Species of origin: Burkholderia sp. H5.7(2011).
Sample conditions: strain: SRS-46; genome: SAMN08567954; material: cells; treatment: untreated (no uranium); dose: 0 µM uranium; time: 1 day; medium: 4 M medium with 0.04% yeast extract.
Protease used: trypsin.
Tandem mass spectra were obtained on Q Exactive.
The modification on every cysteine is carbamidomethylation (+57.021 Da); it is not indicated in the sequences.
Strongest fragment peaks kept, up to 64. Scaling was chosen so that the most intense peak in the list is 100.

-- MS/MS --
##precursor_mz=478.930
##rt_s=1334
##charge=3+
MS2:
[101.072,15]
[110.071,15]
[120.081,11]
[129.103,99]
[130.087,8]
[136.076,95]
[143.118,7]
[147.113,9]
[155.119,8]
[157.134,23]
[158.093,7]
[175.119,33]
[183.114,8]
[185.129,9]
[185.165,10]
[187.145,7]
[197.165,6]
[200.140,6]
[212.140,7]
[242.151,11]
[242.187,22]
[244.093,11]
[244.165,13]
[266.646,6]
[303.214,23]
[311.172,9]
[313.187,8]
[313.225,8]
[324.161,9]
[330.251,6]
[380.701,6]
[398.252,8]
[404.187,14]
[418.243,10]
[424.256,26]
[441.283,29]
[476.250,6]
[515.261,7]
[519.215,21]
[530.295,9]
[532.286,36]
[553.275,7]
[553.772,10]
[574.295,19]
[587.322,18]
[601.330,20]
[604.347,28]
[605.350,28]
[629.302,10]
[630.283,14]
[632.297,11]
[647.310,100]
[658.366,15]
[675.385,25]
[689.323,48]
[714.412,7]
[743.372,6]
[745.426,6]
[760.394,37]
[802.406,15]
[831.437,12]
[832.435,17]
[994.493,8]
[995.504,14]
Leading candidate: KAIQYAIDNDRK [99%]
PTMs: none
Elemental formula: C62H103N19O20
Share of listed intensity explained: 65%
Cleavages seen: 10 of 11
Observed mass: 1433.768 Da
Residues whose order the peaks leave open: K1-A2
Peak identities: 101.072 [imm(Q)]; 129.103 [y1-H2O]; 130.087 [y1-NH3]; 136.076 [imm(Y)]; 147.113 [y1]; 157.134 [int. AI-CO]; 183.114 [b2-NH3]; 185.129 [int. AI]; 200.140 [b2]; 212.140 [b4-H2O++]; 242.151 [int. IQ]; 266.646 [y4++]; 303.214 [y2]; 313.187 [int. AIQ]; 313.225 [b3]; 324.161 [y5++]; 380.701 [y6++]; 418.243 [y3]; 424.256 [b4-NH3]; 441.283 [b4]; 476.250 [int. AIQY]; 515.261 [y4-NH3]; 532.286 [y4]; 553.275 [y9-NH3++]; 553.772 [y9-NH3++ iso1]; 587.322 [b5-NH3]; 604.347 [b5]; 629.302 [y5-H2O]; 630.283 [y5-NH3]; 647.310 [y5]; 658.366 [b6-NH3]; 675.385 [b6]; 743.372 [y6-NH3]; 760.394 [y6]; 831.437 [y7]; 994.493 [y8]
Likely also present: GDALAAGSAPK, 2+, precursor 479.25. Ions: 244.093 [b3]; 244.165 [y2]; 530.295 [y6]; 601.330 [y7]; 714.412 [y8]